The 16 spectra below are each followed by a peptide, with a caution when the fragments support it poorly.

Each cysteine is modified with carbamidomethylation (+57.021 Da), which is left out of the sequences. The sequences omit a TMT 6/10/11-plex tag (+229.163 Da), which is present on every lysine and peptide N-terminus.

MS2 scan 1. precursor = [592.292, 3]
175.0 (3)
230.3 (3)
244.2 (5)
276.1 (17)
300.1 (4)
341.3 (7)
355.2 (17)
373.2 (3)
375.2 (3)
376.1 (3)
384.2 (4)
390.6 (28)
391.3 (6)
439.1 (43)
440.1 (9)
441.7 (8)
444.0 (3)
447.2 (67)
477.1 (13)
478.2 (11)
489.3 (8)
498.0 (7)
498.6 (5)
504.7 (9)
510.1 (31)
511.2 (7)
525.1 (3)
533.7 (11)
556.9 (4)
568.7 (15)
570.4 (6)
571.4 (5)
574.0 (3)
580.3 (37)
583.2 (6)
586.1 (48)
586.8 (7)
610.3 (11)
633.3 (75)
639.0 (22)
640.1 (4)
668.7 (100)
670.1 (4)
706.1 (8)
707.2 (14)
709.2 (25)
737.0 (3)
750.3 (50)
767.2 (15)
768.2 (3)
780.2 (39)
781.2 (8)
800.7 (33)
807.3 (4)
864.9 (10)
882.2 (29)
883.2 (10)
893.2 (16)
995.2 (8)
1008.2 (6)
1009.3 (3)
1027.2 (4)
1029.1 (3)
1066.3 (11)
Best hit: GCYVALDQEAYTR, secure
Monoisotopic mass: 1773.8559 Da | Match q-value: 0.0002 | From protein: Long-chain fatty acid transport protein 4 (Slc27a4, Q91VE0)
Fragment matches: 175.0 -> y1, 276.1 -> y2, 355.2 -> b4++, 384.2 -> y6++, 390.6 -> b5++, 439.1 -> y3, 440.1 -> y3 iso1, 441.7 -> y7++, 447.2 -> b6++ or b2, 504.7 -> b7++, 510.1 -> y4, 511.2 -> y4 iso1, 533.7 -> y9++, 568.7 -> b8++, 583.2 -> y10++, 586.1 -> precursor-H2O+++, 610.3 -> b3, 633.3 -> b9++, 639.0 -> y5, 640.1 -> y5 iso1, 668.7 -> b10++, 709.2 -> b4, 750.3 -> b11++, 767.2 -> y6, 768.2 -> y6 iso1, 780.2 -> b5, 781.2 -> b5 iso1, 800.7 -> b12++, 882.2 -> y7, 883.2 -> y7 iso1, 893.2 -> b6, 995.2 -> y8, 1008.2 -> b7, 1009.3 -> b7 iso1, 1066.3 -> y9

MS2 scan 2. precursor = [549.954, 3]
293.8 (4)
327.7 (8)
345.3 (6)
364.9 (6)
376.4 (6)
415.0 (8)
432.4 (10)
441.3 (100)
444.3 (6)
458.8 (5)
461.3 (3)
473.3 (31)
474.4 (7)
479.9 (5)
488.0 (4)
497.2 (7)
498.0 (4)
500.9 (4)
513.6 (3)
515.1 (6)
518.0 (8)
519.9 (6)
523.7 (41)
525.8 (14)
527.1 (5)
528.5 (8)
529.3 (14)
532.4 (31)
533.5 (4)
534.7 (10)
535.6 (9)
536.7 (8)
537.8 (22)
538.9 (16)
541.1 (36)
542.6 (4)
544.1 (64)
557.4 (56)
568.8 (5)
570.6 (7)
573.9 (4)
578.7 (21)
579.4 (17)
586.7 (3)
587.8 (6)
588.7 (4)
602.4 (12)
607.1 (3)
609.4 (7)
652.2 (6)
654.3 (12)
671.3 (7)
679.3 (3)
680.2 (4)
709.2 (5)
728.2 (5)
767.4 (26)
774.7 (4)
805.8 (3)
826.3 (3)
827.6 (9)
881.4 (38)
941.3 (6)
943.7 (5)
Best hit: DPDPLPLNHNMR, probable
Monoisotopic mass: 1646.8402 Da | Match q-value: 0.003 | From protein: Mediator of RNA polymerase II transcription subunit 1 (Med1, Q925J9)
Fragment matches: 345.3 -> b1, 441.3 -> y7++, 498.0 -> y8++, 529.3 -> a3, 544.1 -> precursor-H2O+++, 557.4 -> y4 or b3, 654.3 -> b4, 671.3 -> y5, 767.4 -> b5, 881.4 -> y7

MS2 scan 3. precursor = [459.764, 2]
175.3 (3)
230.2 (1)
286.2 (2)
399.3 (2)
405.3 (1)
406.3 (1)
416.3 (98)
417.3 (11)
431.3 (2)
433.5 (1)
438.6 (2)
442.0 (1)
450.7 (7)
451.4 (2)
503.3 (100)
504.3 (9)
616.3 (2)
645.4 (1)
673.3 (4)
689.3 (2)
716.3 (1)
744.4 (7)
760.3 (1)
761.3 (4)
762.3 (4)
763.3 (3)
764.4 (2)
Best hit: SADIGAR, uncertain; SADLGAR, uncertain
The I/L forms fit the peaks equally well.
Fragment matches for the first candidate: 175.3 -> y1, 286.2 -> y3-NH3, 416.3 -> y4, 417.3 -> y4 iso1, 450.7 -> precursor-H2O++, 503.3 -> b3, 504.3 -> b3 iso1, 616.3 -> b4, 673.3 -> b5, 744.4 -> b6

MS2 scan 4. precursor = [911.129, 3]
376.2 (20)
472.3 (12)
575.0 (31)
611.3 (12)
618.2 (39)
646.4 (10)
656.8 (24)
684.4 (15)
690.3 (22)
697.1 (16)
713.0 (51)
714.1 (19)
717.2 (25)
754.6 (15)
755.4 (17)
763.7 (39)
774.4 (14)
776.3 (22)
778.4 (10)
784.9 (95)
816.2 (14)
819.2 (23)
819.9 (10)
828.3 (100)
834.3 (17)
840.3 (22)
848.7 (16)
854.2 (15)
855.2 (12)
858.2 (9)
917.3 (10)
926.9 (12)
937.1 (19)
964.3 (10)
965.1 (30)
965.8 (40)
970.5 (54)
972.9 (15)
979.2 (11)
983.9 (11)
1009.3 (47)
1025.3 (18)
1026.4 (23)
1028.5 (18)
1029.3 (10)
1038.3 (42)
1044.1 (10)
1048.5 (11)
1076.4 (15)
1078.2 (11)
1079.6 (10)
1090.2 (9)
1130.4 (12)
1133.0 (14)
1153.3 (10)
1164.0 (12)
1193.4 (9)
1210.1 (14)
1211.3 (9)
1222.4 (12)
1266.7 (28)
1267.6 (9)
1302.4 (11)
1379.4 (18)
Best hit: ALAIGEQLPVFGECGWQEDINR, uncertain
Fragment matches: 646.4 -> y5, 774.4 -> y6, 854.2 -> y14++, 858.2 -> b14++, 970.5 -> b16-H2O++, 1222.4 -> b20++

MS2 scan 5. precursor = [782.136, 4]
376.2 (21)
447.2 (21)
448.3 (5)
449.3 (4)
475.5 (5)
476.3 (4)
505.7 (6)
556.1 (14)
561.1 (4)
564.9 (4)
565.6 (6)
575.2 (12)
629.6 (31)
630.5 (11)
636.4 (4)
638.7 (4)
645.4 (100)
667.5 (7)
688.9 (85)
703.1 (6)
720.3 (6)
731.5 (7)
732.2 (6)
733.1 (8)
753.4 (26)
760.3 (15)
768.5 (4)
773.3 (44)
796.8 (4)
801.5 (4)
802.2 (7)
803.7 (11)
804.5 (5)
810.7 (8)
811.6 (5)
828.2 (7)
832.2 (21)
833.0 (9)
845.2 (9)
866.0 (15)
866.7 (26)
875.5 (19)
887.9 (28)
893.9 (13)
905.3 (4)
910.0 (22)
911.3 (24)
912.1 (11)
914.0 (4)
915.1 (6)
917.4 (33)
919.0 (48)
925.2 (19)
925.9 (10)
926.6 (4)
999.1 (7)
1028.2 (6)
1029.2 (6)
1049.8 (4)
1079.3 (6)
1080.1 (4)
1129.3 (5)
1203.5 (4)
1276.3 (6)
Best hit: QSPQSASLTFGEGTESPGGQSCQQAK, secure
Monoisotopic mass: 3124.5137 Da | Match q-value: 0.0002 | From protein: FERM, ARHGEF and pleckstrin domain-containing protein 1 (Farp1, F8VPU2)
Fragment matches: 376.2 -> y1, 447.2 -> y2, 448.3 -> y2 iso1, 575.2 -> y3, 645.4 -> y10++, 688.9 -> y11++, 753.4 -> y12++, 760.3 -> b13++, 803.7 -> y13++, 810.7 -> b14++, 828.2 -> b6, 832.2 -> y14++, 875.5 -> b15++, 887.9 -> y15-H2O++, 910.0 -> b16-H2O++, 919.0 -> b16++, 925.2 -> y16++, 999.1 -> y17++

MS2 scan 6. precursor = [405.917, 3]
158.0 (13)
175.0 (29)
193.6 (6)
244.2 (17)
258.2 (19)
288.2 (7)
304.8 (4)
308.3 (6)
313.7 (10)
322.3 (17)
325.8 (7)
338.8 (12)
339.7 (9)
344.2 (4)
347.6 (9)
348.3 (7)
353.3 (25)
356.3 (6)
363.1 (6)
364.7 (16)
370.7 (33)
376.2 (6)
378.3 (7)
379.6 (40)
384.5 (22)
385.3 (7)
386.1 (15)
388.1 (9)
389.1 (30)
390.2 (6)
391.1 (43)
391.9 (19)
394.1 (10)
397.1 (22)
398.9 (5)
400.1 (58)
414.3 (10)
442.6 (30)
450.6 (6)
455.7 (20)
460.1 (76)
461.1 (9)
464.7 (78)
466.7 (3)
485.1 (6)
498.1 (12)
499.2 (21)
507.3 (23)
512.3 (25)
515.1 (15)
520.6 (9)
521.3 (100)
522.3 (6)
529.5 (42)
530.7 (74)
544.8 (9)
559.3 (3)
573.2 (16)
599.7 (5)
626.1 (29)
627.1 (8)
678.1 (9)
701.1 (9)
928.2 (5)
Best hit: REQIATLR, secure
Monoisotopic mass: 1214.7298 Da | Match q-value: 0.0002 | From protein: Protein bicaudal D homolog 1 (Bicd1, Q8BR07)
Fragment matches: 158.0 -> y1-NH3, 175.0 -> y1, 193.6 -> b1++, 258.2 -> b2++, 288.2 -> y2, 322.3 -> b3++, 386.1 -> b1, 389.1 -> y3, 390.2 -> y3 iso1, 400.1 -> precursor-H2O+++, 414.3 -> b5++, 455.7 -> b6-H2O++, 460.1 -> y4, 461.1 -> y4 iso1, 464.7 -> b6++, 498.1 -> b2-NH3, 512.3 -> b7-H2O++, 515.1 -> b2, 521.3 -> b7++, 573.2 -> y5

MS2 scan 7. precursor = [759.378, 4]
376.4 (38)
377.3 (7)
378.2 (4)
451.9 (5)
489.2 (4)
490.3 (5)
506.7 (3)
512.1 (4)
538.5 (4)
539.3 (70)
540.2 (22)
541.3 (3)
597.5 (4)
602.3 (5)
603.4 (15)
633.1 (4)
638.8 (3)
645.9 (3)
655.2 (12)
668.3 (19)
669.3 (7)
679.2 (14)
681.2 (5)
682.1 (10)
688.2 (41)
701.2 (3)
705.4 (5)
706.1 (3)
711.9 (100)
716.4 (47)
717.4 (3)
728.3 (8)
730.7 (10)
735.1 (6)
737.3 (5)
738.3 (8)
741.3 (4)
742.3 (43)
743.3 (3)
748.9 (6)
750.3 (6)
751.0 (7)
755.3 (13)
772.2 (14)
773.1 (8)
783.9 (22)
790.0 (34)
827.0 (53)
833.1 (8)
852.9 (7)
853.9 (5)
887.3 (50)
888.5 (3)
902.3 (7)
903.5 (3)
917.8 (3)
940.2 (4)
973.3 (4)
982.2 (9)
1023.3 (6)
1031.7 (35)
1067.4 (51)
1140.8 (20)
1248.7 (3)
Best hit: DGSPDAPAT[+79.9663]PEKEEVAFSEYK, secure
Monoisotopic mass: 3033.4829 Da | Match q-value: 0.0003 | From protein: Microtubule-associated protein 2 (Map2, P20357)
Fragment matches: 376.4 -> y1, 377.3 -> y1 iso1, 489.2 -> b3, 539.3 -> y2, 540.2 -> y2 iso1, 668.3 -> y3, 669.3 -> y3 iso1, 701.2 -> b5, 737.3 -> y4-H2O, 738.3 -> y4-NH3, 755.3 -> y4, 772.2 -> b6, 773.1 -> b6 iso1, 852.9 -> b12++, 902.3 -> y5, 903.5 -> y5 iso1, 982.2 -> b14++ or b15-H3PO4++, 1031.7 -> b15++, 1067.4 -> b16++, 1140.8 -> b17++, 1248.7 -> b19++

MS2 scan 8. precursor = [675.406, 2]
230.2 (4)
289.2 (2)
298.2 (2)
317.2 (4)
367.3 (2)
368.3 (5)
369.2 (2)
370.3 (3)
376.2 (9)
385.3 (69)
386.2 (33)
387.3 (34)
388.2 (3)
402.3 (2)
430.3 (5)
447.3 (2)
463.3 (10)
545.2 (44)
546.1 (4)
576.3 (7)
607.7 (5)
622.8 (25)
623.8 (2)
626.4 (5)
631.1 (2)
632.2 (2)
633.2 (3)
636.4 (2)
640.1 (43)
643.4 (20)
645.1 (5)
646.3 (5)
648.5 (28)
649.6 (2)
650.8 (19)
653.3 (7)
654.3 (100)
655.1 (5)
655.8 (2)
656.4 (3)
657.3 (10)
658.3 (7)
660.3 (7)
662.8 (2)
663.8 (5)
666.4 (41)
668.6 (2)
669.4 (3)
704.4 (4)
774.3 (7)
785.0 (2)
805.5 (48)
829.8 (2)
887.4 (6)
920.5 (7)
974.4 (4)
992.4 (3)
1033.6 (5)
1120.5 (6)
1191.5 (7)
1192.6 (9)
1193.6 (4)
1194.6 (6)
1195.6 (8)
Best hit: SLDTQLSK, secure
Monoisotopic mass: 1348.7968 Da | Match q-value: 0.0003 | From protein: Protocadherin gamma A10 (Pcdhga10, Q91XY9)
Fragment matches: 289.2 -> a1, 317.2 -> b1, 376.2 -> y1, 402.3 -> a2, 430.3 -> b2, 463.3 -> y2, 545.2 -> b3, 546.1 -> b3 iso1, 576.3 -> y3, 646.3 -> b4, 666.4 -> precursor-H2O++, 704.4 -> y4, 774.3 -> b5, 805.5 -> y5, 887.4 -> b6, 920.5 -> y6, 974.4 -> b7, 1033.6 -> y7

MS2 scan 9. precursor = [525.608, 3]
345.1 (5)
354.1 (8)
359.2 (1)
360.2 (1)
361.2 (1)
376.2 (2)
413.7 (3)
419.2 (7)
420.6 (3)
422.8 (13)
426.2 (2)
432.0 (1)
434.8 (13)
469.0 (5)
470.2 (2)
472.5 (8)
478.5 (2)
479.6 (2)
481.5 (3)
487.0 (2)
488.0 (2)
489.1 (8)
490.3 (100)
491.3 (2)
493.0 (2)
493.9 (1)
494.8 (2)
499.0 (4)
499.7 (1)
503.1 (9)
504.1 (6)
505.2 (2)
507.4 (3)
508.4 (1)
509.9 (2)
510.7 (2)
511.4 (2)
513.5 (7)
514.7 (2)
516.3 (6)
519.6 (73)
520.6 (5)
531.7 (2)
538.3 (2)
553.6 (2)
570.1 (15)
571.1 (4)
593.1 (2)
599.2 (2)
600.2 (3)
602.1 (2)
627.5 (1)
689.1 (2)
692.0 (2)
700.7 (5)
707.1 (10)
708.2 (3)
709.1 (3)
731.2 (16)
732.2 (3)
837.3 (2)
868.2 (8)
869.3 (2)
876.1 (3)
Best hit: VCIEHHTFFR, secure
Monoisotopic mass: 1573.8027 Da | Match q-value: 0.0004 | From protein: Band 4.1-like protein 1 (Epb41l1, Q9Z2H5)
Fragment matches: 354.1 -> y5++, 422.8 -> y6++, 434.8 -> b5++, 469.0 -> y3, 470.2 -> y3 iso1, 489.1 -> b2, 503.1 -> b6++, 519.6 -> precursor-H2O+++, 553.6 -> b7++, 570.1 -> y4, 571.1 -> y4 iso1, 602.1 -> b3, 700.7 -> b9++, 707.1 -> y5, 708.2 -> y5 iso1, 731.2 -> b4, 732.2 -> b4 iso1, 868.2 -> b5, 869.3 -> b5 iso1

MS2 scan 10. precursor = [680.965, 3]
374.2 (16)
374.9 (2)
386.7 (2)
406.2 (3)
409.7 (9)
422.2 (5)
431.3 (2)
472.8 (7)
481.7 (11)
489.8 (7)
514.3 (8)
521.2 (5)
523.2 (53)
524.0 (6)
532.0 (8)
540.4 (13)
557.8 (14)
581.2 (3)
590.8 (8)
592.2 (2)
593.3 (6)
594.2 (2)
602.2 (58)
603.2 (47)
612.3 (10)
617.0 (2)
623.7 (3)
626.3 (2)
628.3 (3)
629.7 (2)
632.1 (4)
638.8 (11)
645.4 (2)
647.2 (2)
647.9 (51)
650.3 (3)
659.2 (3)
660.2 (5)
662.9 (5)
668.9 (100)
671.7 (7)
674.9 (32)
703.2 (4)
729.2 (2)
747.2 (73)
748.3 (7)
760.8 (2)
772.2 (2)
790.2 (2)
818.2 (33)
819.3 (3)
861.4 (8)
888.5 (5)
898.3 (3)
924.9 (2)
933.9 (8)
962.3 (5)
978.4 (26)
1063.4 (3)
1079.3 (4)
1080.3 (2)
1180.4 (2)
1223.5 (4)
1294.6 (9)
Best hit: SEADASATTCAPEDCAR, secure
Monoisotopic mass: 2039.8727 Da | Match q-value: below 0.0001 | From protein: A-kinase anchor protein 9 (Akap9, Q70FJ1)
Fragment matches: 374.2 -> y6++, 406.2 -> y3, 409.7 -> y7++, 481.7 -> b8++, 489.8 -> y8++, 521.2 -> y4, 523.2 -> b9-H2O++, 532.0 -> b9++ or y9-NH3++, 540.4 -> y9++, 590.8 -> y10++, 612.3 -> b10++, 626.3 -> y11++, 638.8 -> b11-H2O++, 647.9 -> b11++, 650.3 -> y5, 674.9 -> precursor-H2O+++, 703.2 -> b5, 747.2 -> y6, 748.3 -> y6 iso1, 760.8 -> b13++, 818.2 -> y7, 819.3 -> y7 iso1, 861.4 -> b7, 933.9 -> b16++, 978.4 -> y8, 1063.4 -> b9, 1180.4 -> y10, 1223.5 -> b10, 1294.6 -> b11

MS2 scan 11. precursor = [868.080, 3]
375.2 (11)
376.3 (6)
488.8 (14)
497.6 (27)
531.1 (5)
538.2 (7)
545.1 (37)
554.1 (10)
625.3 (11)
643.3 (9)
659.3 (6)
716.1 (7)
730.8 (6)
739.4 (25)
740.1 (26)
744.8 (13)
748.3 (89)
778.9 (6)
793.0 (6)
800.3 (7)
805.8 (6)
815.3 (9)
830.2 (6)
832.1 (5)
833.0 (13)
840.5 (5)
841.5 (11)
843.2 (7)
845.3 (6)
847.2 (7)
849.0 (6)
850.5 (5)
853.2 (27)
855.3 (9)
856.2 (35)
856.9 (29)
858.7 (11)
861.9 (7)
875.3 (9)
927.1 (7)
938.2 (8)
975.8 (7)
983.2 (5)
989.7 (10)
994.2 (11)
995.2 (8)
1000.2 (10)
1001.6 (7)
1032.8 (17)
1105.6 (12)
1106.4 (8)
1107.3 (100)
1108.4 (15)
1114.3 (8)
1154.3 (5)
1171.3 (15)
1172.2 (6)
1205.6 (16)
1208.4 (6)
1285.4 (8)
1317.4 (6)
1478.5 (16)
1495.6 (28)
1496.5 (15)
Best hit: EACGMDTLPLNGNFNNSYSLR, secure
Monoisotopic mass: 2601.2155 Da | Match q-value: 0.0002 | From protein: Adhesion G protein-coupled receptor L1 (Adgrl1, Q80TR1)
Fragment matches: 375.2 -> y3, 497.6 -> b7++, 538.2 -> y4, 554.1 -> b8++, 625.3 -> y5, 643.3 -> y11++, 659.3 -> b10++, 716.1 -> b11++, 739.4 -> y6, 744.8 -> b12++, 748.3 -> y13++, 853.2 -> y7, 855.3 -> y15++, 875.3 -> b14++ or b6-H2O, 983.2 -> y8-NH3, 989.7 -> b16++, 994.2 -> b7, 995.2 -> b7 iso1, 1000.2 -> y8, 1032.8 -> b17++, 1105.6 -> b18-H2O++, 1107.3 -> b8, 1108.4 -> b8 iso1, 1114.3 -> y9 or b18++, 1154.3 -> y10-NH3, 1171.3 -> y10, 1172.2 -> y10 iso1, 1205.6 -> b20-H2O++, 1285.4 -> y11, 1317.4 -> b10, 1478.5 -> y13-NH3, 1495.6 -> y13, 1496.5 -> y13 iso1

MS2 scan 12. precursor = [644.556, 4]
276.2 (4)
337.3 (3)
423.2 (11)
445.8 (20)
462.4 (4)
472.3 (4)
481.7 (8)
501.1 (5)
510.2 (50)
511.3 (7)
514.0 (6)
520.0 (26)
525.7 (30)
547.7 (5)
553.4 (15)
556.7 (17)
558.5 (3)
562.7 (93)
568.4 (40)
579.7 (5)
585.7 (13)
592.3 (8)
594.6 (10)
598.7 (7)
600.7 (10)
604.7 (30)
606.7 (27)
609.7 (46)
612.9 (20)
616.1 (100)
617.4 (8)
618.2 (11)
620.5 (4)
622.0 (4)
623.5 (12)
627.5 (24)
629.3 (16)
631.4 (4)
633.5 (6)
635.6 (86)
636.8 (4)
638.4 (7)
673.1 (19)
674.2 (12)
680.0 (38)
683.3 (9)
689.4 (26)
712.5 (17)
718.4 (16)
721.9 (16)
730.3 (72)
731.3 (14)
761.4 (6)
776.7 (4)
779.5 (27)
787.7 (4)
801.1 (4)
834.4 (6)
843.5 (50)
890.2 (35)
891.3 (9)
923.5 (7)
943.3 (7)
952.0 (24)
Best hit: IHTGERPYVCDQCGYSFTR, secure
Monoisotopic mass: 2574.1947 Da | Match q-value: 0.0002 | From protein: MKIAA3006 protein (Zfp871, Q80T67)
Fragment matches: 276.2 -> y2, 423.2 -> y3, 445.8 -> y7++, 510.2 -> y4, 511.3 -> y4 iso1, 520.0 -> b11+++, 553.4 -> a3, 562.7 -> b12+++, 592.3 -> b8++, 616.1 -> b13+++, 638.4 -> b4, 673.1 -> y5, 689.4 -> b15+++, 718.4 -> b16+++, 721.9 -> b10++, 730.3 -> y6, 731.3 -> y6 iso1, 779.5 -> b11++, 843.5 -> b12++, 890.2 -> y7, 891.3 -> y7 iso1, 952.0 -> b14++

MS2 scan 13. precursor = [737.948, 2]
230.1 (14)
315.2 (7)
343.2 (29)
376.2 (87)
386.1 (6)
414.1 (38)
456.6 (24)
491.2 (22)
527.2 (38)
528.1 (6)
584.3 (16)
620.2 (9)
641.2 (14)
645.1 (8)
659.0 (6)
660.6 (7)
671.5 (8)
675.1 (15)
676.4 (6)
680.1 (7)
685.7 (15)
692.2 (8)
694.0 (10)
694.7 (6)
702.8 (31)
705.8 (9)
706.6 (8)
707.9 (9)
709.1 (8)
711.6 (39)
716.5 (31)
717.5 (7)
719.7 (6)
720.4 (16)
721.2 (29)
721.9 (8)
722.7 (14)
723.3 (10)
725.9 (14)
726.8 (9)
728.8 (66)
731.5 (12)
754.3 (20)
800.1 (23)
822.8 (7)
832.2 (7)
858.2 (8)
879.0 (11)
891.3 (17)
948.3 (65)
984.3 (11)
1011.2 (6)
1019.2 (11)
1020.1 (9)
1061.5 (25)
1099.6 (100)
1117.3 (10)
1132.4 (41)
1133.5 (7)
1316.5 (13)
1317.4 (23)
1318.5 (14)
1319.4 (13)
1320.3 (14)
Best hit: LALGGLTEDK, secure
Monoisotopic mass: 1473.8808 Da | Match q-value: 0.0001 | From protein: Golgb1 protein (Golgb1, B2RWW2)
Fragment matches: 315.2 -> a1, 343.2 -> b1, 376.2 -> y1, 386.1 -> a2, 414.1 -> b2, 491.2 -> y2, 527.2 -> b3, 528.1 -> b3 iso1, 584.3 -> b4, 620.2 -> y3, 641.2 -> b5, 721.2 -> y4, 728.8 -> precursor-H2O++, 754.3 -> b6, 891.3 -> y6, 948.3 -> y7, 1061.5 -> y8, 1099.6 -> b9, 1132.4 -> y9, 1133.5 -> y9 iso1

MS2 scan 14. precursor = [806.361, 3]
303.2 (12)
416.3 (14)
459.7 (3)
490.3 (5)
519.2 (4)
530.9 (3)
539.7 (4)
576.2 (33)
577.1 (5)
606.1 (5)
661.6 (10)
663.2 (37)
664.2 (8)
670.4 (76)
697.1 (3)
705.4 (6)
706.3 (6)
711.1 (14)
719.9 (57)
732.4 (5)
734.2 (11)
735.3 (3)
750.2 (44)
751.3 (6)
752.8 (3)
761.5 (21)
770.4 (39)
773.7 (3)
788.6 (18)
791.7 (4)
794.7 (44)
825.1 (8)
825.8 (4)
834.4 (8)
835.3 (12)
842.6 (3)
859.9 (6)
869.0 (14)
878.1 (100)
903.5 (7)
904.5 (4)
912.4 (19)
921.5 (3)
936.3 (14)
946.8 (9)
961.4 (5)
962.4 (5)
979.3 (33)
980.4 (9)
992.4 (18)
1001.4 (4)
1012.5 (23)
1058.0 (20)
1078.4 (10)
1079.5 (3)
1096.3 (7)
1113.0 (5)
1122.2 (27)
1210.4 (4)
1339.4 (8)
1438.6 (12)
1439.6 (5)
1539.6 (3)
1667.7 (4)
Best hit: CESQTTCNEVTQSSCIQR, secure
Monoisotopic mass: 2416.0620 Da | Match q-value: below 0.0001 | From protein: Isoform 6 of Ankyrin-2 (Ank2, Q8C8R3-6)
Fragment matches: 303.2 -> y2, 416.3 -> y3, 490.3 -> y8++, 519.2 -> b2, 539.7 -> y9++, 576.2 -> y4, 577.1 -> y4 iso1, 606.1 -> b3, 663.2 -> y5, 664.2 -> y5 iso1, 670.4 -> b9++, 711.1 -> b10-H2O++ or b10-NH3++, 719.9 -> b10++, 734.2 -> b4, 735.3 -> b4 iso1, 750.2 -> y6, 751.3 -> y6 iso1, 770.4 -> b11++, 791.7 -> y13++, 834.4 -> b12++, 835.3 -> b5, 869.0 -> b13-H2O++, 878.1 -> b13++, 912.4 -> b14-H2O++, 921.5 -> b14++, 936.3 -> b6, 961.4 -> y8-H2O, 979.3 -> y8, 980.4 -> y8 iso1, 992.4 -> b15-H2O++, 1001.4 -> b15++, 1058.0 -> b16++, 1078.4 -> y9 or b7-H2O, 1096.3 -> b7, 1113.0 -> b17-H2O++, 1122.2 -> b17++, 1210.4 -> b8, 1339.4 -> b9, 1438.6 -> b10, 1439.6 -> b10 iso1, 1539.6 -> b11, 1667.7 -> b12

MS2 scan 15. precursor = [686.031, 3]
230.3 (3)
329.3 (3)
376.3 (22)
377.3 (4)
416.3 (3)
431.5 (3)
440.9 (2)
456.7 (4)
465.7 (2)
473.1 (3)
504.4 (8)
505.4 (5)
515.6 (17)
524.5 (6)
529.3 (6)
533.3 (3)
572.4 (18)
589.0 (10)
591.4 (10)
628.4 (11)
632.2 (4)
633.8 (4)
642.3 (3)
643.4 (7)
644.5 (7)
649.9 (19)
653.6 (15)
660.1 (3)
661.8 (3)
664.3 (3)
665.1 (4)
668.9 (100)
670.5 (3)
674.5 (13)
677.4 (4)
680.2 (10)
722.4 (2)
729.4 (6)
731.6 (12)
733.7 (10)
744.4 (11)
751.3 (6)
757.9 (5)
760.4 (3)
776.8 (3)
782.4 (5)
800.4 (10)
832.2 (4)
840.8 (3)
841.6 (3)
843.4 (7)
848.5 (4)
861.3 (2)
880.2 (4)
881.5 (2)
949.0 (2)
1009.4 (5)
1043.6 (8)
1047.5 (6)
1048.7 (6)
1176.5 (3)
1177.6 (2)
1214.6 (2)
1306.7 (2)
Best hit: FGVVQTSVEECSQK, secure
Monoisotopic mass: 2055.0712 Da | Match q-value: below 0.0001 | From protein: H(+)/Cl(-) exchange transporter 6 (Clcn6, O35454)
Fragment matches: 376.3 -> y1, 416.3 -> b2-H2O, 440.9 -> y5++, 504.4 -> y2, 515.6 -> b8-H2O++, 524.5 -> b8++, 533.3 -> b3, 589.0 -> b9++, 591.4 -> y3, 653.6 -> b10++, 680.2 -> precursor-H2O+++, 733.7 -> b11++, 751.3 -> y4, 760.4 -> b5, 1009.4 -> y6

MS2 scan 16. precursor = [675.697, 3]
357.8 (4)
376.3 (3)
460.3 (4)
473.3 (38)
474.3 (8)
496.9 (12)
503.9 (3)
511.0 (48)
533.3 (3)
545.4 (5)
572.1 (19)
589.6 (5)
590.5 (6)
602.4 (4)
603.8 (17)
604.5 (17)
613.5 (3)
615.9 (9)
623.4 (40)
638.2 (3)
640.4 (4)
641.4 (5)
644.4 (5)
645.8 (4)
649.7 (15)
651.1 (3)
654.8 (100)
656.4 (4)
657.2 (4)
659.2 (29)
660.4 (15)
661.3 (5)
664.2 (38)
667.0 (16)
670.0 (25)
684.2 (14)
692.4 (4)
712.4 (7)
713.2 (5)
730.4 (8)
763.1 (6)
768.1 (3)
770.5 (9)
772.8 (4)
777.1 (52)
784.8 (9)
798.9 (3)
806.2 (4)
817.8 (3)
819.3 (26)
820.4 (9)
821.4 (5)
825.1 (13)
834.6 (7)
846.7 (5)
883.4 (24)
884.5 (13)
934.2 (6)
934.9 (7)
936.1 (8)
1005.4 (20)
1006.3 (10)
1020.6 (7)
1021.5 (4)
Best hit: QAGGLGGLHWCGEPK, secure
Monoisotopic mass: 2024.0668 Da | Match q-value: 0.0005 | From protein: Mini-chromosome maintenance complex-binding protein (Mcmbp, Q8R3C0)
Fragment matches: 376.3 -> y1, 473.3 -> y2, 474.3 -> y2 iso1, 511.0 -> b9++, 572.1 -> y7++, 602.4 -> y3, 603.8 -> b10++, 641.4 -> y4-H2O, 656.4 -> b5, 659.2 -> y4, 660.4 -> y4 iso1, 670.0 -> precursor-H2O+++, 684.2 -> b11++, 712.4 -> b12++, 770.5 -> y12++ or b7, 777.1 -> b13++, 798.9 -> y13++, 819.3 -> y5, 820.4 -> y5 iso1, 883.4 -> b8, 884.5 -> b8 iso1, 1005.4 -> y6, 1006.3 -> y6 iso1, 1020.6 -> b9, 1021.5 -> b9 iso1

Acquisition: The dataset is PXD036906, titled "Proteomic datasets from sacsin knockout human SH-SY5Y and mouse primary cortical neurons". The sample under study is from Mus musculus. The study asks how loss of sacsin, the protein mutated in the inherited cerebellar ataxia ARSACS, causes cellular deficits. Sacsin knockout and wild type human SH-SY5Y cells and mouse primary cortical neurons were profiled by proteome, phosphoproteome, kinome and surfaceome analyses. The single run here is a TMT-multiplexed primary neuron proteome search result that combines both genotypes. Lysates acetone precipitated, reduced, alkylated, trypsin digested, TMT labelled and mixed, high pH reversed-phase fractionated into 24 concatenated fractions; nanoLC C18 on Orbitrap Fusion Lumos in SPS-MS3 mode. Digestion of the proteins employed trypsin. Fragmentation was carried out by CID. Fragment tolerance: 0.5 m/z.